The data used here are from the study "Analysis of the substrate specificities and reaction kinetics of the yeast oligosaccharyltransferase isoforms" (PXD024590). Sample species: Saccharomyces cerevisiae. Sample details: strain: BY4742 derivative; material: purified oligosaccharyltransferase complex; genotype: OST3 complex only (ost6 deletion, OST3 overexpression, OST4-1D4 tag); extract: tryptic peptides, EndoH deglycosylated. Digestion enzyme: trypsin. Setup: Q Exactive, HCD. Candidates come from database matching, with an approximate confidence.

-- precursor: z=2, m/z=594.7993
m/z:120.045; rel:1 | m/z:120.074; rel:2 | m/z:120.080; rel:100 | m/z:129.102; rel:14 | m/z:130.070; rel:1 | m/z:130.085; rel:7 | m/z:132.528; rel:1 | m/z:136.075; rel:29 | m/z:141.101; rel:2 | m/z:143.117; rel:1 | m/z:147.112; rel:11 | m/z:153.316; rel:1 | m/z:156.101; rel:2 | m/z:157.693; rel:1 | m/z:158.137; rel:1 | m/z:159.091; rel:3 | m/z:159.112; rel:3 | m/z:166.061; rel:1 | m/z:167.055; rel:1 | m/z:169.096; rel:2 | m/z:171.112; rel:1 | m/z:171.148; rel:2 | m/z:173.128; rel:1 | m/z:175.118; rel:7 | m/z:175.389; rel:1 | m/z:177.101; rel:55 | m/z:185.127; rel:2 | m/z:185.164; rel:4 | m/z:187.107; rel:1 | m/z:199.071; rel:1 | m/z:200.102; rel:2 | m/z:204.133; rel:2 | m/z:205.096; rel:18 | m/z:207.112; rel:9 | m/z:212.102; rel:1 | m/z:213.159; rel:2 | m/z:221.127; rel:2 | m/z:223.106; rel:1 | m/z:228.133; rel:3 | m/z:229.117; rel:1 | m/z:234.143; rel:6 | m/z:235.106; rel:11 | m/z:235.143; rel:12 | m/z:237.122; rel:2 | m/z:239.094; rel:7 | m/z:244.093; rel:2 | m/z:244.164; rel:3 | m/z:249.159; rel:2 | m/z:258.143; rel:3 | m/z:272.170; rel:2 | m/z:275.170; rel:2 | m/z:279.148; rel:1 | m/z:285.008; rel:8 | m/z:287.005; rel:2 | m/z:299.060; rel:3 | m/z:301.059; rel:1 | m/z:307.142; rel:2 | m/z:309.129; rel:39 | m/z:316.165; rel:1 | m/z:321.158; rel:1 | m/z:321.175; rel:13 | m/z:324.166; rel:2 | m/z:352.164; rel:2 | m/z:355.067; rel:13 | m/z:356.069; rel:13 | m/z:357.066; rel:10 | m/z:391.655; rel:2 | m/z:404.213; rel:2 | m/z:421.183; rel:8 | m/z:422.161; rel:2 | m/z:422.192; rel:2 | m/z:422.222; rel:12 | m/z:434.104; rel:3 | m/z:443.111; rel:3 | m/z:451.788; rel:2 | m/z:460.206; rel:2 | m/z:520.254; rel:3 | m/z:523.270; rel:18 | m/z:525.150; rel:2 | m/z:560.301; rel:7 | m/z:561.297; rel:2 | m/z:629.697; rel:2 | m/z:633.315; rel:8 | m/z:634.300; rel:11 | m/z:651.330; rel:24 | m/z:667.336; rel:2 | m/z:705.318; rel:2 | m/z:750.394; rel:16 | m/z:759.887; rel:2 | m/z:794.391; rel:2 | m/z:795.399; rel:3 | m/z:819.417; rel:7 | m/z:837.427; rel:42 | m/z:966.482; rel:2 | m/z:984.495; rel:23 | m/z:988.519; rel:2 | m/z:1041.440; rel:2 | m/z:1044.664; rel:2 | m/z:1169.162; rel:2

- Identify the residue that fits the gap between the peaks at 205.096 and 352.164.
  The observed gap, 147.068, agrees with the residue mass of phenylalanine (F), 147.068.

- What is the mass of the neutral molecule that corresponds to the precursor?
  1187.584 Da, obtained as 2 × (m/z − 1.00728).

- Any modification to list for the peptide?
  No, nothing to report.

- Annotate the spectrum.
  120.08: Imm-F, 177.10: a2, 837.43: y8, 651.33: y6, 984.50: y9, 523.27: y5, 205.10: b2, 750.39: y7, 129.10: y1-H2O, 321.18: y3, 422.22: y4, 634.30: y6-NH3, 147.11: y1, 235.11: int(FS), 207.11: int(FS-CO), 633.32: y6-H2O, 421.18: b4-H2O, 819.42: y8-H2O, 130.09: y1-NH3, 234.14: y2, 228.13: int(VQ), 159.11: int(SV-CO), 520.25: b5-H2O, 966.48: y9-H2O, 352.16: b3, 324.17: a3, 404.21: y4-H2O, 169.10: int(SV-H2O), 187.11: int(SV)

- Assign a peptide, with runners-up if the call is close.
    GFFSVQTTSSK - 99%